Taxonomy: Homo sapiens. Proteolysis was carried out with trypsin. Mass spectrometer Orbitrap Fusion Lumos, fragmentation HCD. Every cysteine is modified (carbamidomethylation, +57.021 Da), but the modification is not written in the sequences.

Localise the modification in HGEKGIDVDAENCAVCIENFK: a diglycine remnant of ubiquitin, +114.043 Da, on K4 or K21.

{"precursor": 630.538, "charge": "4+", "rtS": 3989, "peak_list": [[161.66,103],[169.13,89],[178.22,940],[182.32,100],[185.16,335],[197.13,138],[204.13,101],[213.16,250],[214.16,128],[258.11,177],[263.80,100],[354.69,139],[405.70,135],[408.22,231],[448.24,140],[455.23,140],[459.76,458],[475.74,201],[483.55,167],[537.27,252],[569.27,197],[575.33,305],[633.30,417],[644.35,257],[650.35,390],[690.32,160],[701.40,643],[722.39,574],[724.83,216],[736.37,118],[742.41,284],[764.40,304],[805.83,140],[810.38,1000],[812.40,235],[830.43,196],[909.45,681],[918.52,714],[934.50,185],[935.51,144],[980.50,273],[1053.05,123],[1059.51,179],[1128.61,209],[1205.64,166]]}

The signal assigned to y5 at 650.35, y6 at 810.38 and y7 at 909.45 is compatible with K4 and not with K21. The modification sits at K4, so the peptide is HGEK(+114.04)GIDVDAENCAVCIENFK.

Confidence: very strong
Labelled peaks:
y6(2+)	405.70
y3	408.22
y7(2+)	455.23
b8(2+)	475.74
y4	537.27
b11(2+)	633.30
y5	650.35
b12(2+)	690.32
b6	736.37
b14(2+)	805.83
y6	810.38
y7	909.45
y8	980.50